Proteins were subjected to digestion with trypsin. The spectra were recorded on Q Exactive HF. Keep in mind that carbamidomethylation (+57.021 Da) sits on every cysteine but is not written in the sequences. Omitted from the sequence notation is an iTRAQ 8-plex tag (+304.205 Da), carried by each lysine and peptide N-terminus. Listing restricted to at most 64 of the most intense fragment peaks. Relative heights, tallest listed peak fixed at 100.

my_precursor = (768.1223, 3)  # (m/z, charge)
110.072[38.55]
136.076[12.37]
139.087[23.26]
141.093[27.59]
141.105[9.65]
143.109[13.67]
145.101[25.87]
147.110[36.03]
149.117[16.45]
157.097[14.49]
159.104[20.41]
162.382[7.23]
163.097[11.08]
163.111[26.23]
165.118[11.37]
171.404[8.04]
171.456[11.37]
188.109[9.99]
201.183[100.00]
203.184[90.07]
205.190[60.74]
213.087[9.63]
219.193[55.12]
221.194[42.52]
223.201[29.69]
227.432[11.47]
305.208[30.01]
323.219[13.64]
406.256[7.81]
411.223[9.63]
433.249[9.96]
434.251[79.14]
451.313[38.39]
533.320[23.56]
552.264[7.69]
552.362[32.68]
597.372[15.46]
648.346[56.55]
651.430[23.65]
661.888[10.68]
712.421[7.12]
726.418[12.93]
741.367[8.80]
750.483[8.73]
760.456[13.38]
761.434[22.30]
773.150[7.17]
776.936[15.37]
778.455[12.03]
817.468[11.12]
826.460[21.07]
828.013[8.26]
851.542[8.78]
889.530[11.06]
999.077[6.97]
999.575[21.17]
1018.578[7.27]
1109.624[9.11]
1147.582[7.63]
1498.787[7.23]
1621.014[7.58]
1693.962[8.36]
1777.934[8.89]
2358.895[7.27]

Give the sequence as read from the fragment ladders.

Precursor m/z = 768.1223, charge = 3+, neutral mass = 2301.345 Da.

Stepping through the y ions from the C-terminus, beginning from water plus a proton (19.018):
y1 451.313: +432.295 = K(+304.21)
y2 552.362: +101.049 = T
y3 651.430: +99.068 = V
y4 750.483: +99.053 = V
y5 851.542: +101.059 = T
y7 1109.624: +258.082 = possibly E + E
Gap between the last y ion and the whole peptide (MH+): 1192.73 = residues left unassigned

b ladder as read from the N-terminus, with a proton (1.007) as the base:
b1 434.251: +433.244 = E with the terminal +304.21
b2 533.320: +99.069 = V
b3 648.346: +115.026 = D
b4 761.434: +113.088 = L/I

Joining the ladders at b 761.434 and y 1109.624: 432.30 = K(+304.21)

Together the steps give EVDLK[258.082 Da]TVVTK, with each open stretch written as its mass. Mass does not tell L from I, so L stands for either.

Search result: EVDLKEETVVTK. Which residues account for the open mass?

Gap 258.082 -> EE (258.085)
Its calculated mass is 2301.356 Da, and the precursor gives 2301.345.

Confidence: 0.99
Labelled peaks:
  305.208 cleaved tag
  406.256 a1
  434.251 b1
  451.313 y1
  533.320 b2
  552.362 y2
  597.372 b5++
  648.346 b3
  651.430 y3
  661.888 b6++
  726.418 b7++
  750.483 y4
  761.434 b4
  776.936 b8++
  817.468 b9-H2O++
  826.460 b9++
  828.013 y9++
  851.542 y5
  1109.624 y7